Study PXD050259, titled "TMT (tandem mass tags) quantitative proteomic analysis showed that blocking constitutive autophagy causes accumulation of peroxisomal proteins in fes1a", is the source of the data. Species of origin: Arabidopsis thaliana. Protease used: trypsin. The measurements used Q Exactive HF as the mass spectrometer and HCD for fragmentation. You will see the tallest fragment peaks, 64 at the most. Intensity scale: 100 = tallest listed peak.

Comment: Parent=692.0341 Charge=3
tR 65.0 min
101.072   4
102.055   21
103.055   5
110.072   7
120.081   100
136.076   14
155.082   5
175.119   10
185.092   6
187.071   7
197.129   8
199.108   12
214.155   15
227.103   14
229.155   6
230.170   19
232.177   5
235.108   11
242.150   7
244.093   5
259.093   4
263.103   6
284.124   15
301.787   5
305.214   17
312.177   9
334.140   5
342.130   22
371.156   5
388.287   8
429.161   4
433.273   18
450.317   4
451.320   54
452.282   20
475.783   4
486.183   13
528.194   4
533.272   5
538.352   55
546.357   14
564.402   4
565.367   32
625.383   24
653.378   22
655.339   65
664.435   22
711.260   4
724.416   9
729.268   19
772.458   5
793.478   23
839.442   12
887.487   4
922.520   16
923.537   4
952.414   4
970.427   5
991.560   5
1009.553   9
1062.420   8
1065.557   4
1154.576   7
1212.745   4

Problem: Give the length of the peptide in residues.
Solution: A total of 13 residues.

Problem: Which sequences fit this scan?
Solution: [TMTpro]-FIVEESPEDADSK[TMTpro] 99%

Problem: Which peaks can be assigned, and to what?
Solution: imm(E) 102.06, imm(F) 120.08, int SP 185.09, int DA 187.07, int PE-CO 199.11, int PE 227.10, int EE 259.09, cleaved tag 305.21, int PED 342.13, int SPED 429.16, y1 451.32, b1 452.28, int PEDAD 528.19, y7(2+) 533.27, y2 538.35, b2 565.37, y3 653.38, b3 664.44, y4 724.42, b4 793.48, y5 839.44, b5 922.52, b6 1009.55

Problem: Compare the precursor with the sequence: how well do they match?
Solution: The expected m/z is 692.0327, making the error +2.0 ppm.

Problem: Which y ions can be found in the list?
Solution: y1, y2, y3, y4, y5 and y7.

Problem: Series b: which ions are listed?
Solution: b1, b2, b3, b4, b5 and b6.